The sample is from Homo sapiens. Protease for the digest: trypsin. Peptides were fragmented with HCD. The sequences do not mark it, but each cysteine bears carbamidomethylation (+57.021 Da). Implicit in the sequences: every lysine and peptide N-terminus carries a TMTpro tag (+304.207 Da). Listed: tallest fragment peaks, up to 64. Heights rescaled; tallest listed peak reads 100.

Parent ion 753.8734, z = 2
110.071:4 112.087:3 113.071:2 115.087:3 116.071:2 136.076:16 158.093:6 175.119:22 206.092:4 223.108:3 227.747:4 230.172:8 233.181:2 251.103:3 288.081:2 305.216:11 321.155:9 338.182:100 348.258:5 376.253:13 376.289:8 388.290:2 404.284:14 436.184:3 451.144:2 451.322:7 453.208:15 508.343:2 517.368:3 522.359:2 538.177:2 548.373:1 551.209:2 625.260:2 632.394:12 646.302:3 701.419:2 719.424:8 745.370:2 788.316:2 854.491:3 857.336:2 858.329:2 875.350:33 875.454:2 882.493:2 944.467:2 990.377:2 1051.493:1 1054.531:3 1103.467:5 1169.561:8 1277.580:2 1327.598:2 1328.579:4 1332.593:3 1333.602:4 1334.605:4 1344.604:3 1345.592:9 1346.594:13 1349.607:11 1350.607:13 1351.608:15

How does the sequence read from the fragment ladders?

For the precursor at m/z 753.8734 in charge state 2+, the neutral mass is 1505.732 Da.

y ions: C-terminus first, starting mass water plus a proton (19.018):
y1 175.119: +156.101 = R
y2 338.182: +163.063 = Y
y3 453.208: +115.026 = D
y5 625.260: +172.052 = a gap consistent with D + G
y6 788.316: +163.056 = Y
y7 875.350: +87.034 = S
y8 990.377: +115.027 = D
y9 1103.467: +113.090 = L/I
From the end of the y ladder to the whole peptide (MH+): 403.27 = V with the terminal +304.21

b series read N-terminus first; origin at a proton (1.007):
b1 404.284: +403.277 = V with the terminal +304.21
b2 517.368: +113.084 = L/I
b3 632.394: +115.026 = D
b4 719.424: +87.030 = S
b5 882.493: +163.069 = Y
b7 1054.531: +172.038 = a gap consistent with D + G
b8 1169.561: +115.030 = D
Interval from the last b ion to the full peptide (MH+ less H2O): 319.17 = a gap consistent with R + Y

So far the sequence reads VLDSY(172.038 Da)DYR, with masses in place of the unread parts. I and L are not distinguished.

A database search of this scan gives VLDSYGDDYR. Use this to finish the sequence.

172.038 Da is GD, whose residues add up to 172.048.
Total: 1505.732 Da calculated, 1505.732 Da from the precursor.

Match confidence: 99%
Annotated peaks: 175.119 [y1]; 338.182 [y2]; 453.208 [y3]; 625.260 [y5]; 788.316 [y6]; 875.350 [y7]; 990.377 [y8]; 1103.467 [y9]; 404.284 [b1]; 517.368 [b2]; 632.394 [b3]; 719.424 [b4]; 882.493 [b5]; 1054.531 [b7]; 1169.561 [b8]; 158.093 [y1-NH3]; 321.155 [y2-NH3]; 436.184 [y3-NH3]; 551.209 [y4-NH3]; 857.336 [y7-H2O]; 858.329 [y7-NH3]; 701.419 [b4-H2O]; 376.289 [a1]; 854.491 [a5]; 745.370 [prec-NH3 2+]; 223.108 [int. SY-CO]; 251.103 [int. SY]; 288.081 [int. GDD]; 451.144 [int. YGDD]; 112.087 [imm R-NH3]; 136.076 [imm Y]; 305.216 [intact tag]